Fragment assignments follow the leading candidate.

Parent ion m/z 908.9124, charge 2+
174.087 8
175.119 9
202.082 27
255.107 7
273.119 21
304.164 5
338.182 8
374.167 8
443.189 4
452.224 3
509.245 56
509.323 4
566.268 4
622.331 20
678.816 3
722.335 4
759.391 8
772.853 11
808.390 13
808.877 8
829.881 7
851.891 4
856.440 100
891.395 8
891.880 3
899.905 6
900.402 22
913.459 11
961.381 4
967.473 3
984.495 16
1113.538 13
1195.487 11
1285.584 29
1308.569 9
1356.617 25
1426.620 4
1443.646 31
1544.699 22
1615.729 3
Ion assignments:
| m/z | ion |
|---|---|
| 175.12 | y_1 +R |
| 338.18 | y_2 +Y |
| 452.22 | y_3 +N |
| 509.25 | y_4 +G |
| 622.33 | y_5 +I |
| 759.39 | y_6 +H |
| 856.44 | y_7 +P |
| 984.50 | y_8 +Q |
| 1113.54 | y_9 +E |
| 1285.58 | y_10 +D(+57.02) |
| 1356.62 | y_11 +A |
| 678.82 | y_11^2+ |
| 1443.65 | y_12 +S |
| 722.34 | y_12^2+ |
| 1544.70 | y_13 +T |
| 772.85 | y_13^2+ |
| 1615.73 | y_14 +A |
| 808.39 | y_14^2+ |
| 851.89 | y_15^2+ +S |
| 202.08 | b_2 +NS |
| 273.12 | b_3 +A |
| 374.17 | b_4 +T |
| 961.38 | b_9 |
| 1195.49 | b_11 +PH |
| 1308.57 | b_12 +I |
| 967.47 | y_8-NH3 |
| 1426.62 | y_12-NH3 |
| 255.11 | b_3-H2O |
| 443.19 | b_5-H2O |
| 174.09 | a_2 |
| 899.91 | precursor-H2O^2+ |
| 900.40 | precursor-NH3^2+ |
Likeliest peptide: NSATSAD(+57.02)EQPHIGNYR [0.90]
Precursor mass error: -1.8 ppm
Backbone bonds with an ion: 15 of 15
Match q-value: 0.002
Protein match: Serine/threonine-protein kinase MARK2 (MARK2, Q7KZI7)
Location: 39-54
Species: Homo sapiens

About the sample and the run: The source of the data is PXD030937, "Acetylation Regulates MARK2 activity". The sample derives from Homo sapiens. Conditions of this sample: strain: 293A; material: immunopurified MARK2 gel band from transfected cells; genotype: MARK2-K82R (kinase inactive) overexpression. The digesting enzyme was trypsin. Instrument and fragmentation method: Q Exactive HF, HCD.